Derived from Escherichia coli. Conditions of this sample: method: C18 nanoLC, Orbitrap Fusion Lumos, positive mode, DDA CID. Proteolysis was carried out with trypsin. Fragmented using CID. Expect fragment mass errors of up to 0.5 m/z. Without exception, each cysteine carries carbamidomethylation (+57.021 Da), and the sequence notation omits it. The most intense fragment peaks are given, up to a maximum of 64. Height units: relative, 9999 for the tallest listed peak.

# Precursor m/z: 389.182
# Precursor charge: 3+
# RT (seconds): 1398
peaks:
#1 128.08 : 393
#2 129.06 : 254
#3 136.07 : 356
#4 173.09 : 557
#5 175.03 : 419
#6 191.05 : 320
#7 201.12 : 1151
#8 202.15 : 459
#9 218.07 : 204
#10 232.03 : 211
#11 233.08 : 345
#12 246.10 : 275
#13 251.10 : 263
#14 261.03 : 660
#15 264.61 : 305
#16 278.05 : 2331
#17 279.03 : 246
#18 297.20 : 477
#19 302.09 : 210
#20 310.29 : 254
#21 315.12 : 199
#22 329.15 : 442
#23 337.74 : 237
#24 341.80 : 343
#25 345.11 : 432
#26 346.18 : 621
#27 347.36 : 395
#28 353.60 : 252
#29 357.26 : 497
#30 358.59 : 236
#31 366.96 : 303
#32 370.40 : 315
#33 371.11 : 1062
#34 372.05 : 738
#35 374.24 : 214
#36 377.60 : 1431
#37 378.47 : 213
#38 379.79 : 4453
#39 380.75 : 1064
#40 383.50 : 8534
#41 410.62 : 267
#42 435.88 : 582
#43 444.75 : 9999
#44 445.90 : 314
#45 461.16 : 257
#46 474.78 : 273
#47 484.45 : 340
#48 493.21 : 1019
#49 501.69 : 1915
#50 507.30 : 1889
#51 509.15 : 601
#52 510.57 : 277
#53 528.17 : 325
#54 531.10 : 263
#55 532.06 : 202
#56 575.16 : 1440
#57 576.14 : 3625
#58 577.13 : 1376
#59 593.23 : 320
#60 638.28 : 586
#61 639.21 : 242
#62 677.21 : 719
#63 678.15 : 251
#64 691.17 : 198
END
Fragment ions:
218.07: y2 +AK
346.18: y3 +Q
509.15: y4 +Y
638.28: y5 +E
444.75: y7++ +LH
278.05: b2 +M[+31.9898]N
528.17: b4 +LH
201.12: y2-NH3
493.21: y8-NH3++ or y8-H2O++
383.50: precursor-H2O+++
Assignment: M[+31.9898]NLHEYQAK (prob. 0.90)
PTMs: dioxidation on M1
Matched intensity: 43%
Bond coverage: 5 of 8
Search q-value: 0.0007
Precursor neutral mass: 1164.524 Da
Order not shown by the fragments: M1-N2, L3-H4, A8-K9